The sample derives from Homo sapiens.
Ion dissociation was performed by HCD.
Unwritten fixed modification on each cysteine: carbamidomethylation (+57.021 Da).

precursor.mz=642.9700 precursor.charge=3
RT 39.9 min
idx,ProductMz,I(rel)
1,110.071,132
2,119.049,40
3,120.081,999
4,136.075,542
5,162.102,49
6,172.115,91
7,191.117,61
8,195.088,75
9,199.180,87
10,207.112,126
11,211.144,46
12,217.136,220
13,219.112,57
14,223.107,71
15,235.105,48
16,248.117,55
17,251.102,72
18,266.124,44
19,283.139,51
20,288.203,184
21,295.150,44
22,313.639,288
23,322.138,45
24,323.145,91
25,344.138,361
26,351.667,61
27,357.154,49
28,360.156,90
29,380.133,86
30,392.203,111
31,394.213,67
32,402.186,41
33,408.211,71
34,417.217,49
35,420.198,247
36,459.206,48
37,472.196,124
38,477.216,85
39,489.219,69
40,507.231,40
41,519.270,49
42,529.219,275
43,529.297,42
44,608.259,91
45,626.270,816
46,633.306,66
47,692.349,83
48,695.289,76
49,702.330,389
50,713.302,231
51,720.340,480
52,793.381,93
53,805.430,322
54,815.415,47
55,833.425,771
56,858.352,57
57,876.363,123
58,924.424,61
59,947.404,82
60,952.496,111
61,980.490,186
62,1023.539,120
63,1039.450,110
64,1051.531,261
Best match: RQSFGGSLFAYSPGGAHGM
P(correct): 0.99
Mods: none; Formula: C85H123N25O25S; Calculated mass: 1925.8843 Da; Cleavages seen: 11 of 18; Measured neutral mass: 1925.888 Da; Order not fixed by the main ion series: R1-F4, G15-A16, H17-M19
Annotated peaks:
Imm-F	120.081
y7	626.270
b8	833.425
Imm-Y	136.075
b7	720.340
b7-H2O	702.330
y3	344.138
a8	805.430
y7(2+)	313.639
y6	529.219
b10	1051.531
PGGAH internal	420.198
y8	713.302
b9	980.490
Imm-H	110.071
SF-CO internal	207.112
y5	472.196
y9	876.363
a10	1023.539
a9	952.496
GGAH internal	323.145
PGGAHG internal	477.216
a7	692.349
y10	947.404
y8-H2O	695.289
HG internal	195.088
YS internal	251.102
YS-CO internal	223.107
b8-H2O(2+)	408.211
b6	633.306
FA-CO internal	191.117
b7-H2O(2+)	351.667
y9-H2O	858.352
FA internal	219.112
PGGA internal	283.139
y8(2+)	357.154
b4	519.270
b8(2+)	417.217
SF internal	235.105
b8-H2O	815.415
AYS internal	322.138
GAH internal	266.124